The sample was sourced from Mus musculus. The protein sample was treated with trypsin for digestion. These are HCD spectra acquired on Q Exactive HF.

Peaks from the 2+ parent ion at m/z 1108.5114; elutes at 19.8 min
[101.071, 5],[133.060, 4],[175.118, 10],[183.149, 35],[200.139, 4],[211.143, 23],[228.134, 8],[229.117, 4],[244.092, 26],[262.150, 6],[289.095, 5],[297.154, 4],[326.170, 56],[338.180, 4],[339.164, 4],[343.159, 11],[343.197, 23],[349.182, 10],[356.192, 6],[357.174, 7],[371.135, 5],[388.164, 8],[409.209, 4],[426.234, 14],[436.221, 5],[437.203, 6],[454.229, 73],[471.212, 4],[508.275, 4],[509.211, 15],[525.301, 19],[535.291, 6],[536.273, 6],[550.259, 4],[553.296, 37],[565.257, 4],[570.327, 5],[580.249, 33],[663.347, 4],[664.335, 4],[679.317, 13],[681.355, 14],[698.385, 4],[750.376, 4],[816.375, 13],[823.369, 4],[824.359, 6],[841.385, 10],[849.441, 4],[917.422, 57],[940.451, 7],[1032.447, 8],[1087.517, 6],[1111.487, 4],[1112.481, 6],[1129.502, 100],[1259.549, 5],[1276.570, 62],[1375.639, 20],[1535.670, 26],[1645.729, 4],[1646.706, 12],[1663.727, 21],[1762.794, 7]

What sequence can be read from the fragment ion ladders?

From precursor m/z 1108.5114 and charge 2+, the neutral mass comes to 2215.008 Da.

y ladder, read from the C-terminal end, beginning with water plus a proton (19.018):
y1 175.118: +156.100 = R
y2 262.150: +87.032 = S
y3 349.182: +87.032 = S
y4 509.211: +160.029 = C(+57.02)
y5 580.249: +71.038 = A
y6 679.317: +99.068 = V
y7 816.375: +137.058 = H
y8 917.422: +101.047 = T
y9 1032.447: +115.025 = D
y10 1129.502: +97.055 = P
y11 1276.570: +147.068 = F
y12 1375.639: +99.069 = V
y13 1535.670: +160.031 = C(+57.02)
y14 1663.727: +128.057 = Q
y15 1762.794: +99.067 = V
Final y -> MH+: 453.22 = a gap of unknown composition

b ladder as read from the N-terminus, with a proton (1.007) as the base:
b2 211.143: +210.136 = possibly L/I + P
b3 326.170: +115.027 = D
b4 454.229: +128.059 = Q
b5 553.296: +99.067 = V
b6 681.355: +128.059 = Q
b7 841.385: +160.030 = C(+57.02)
b8 940.451: +99.066 = V
b9 1087.517: +147.066 = F

Together the steps give (210.136 Da)DQVQC(+57.02)VFPDTHVAC(+57.02)SSR, with each open stretch written as its mass.

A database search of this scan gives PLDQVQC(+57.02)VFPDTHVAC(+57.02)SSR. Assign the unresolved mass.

210.136 Da is PL, whose residues add up to 210.137.
Total: 2215.015 Da calculated, 2215.008 Da from the precursor.

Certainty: very high, 99%
Explained peaks: 175.118 y1 | 262.150 y2 | 349.182 y3 | 509.211 y4 | 580.249 y5 | 679.317 y6 | 816.375 y7 | 917.422 y8 | 1032.447 y9 | 1129.502 y10 | 565.257 y10²⁺ | 1276.570 y11 | 1375.639 y12 | 1535.670 y13 | 1663.727 y14 | 1762.794 y15 | 211.143 b2 | 326.170 b3 | 454.229 b4 | 553.296 b5 | 681.355 b6 | 841.385 b7 | 940.451 b8 | 1087.517 b9 | 1111.487 y10-H2O | 1112.481 y10-NH3 | 1259.549 y11-NH3 | 1645.729 y14-H2O | 1646.706 y14-NH3 | 436.221 b4-H2O | 437.203 b4-NH3 | 535.291 b5-H2O | 536.273 b5-NH3 | 663.347 b6-H2O | 823.369 b7-H2O | 824.359 b7-NH3 | 183.149 a2 | 426.234 a4 | 525.301 a5 | 200.139 internal-QV-CO | 228.134 internal-QV | 229.117 internal-LD | 244.092 internal-DQ | 289.095 internal-QC(+57.02) | 338.180 internal-THV | 343.159 internal-DQV | 356.192 internal-QVQ | 357.174 internal-LDQ | 388.164 internal-VQC(+57.02) | 550.259 internal-PDTHV | 101.071 imm(Q)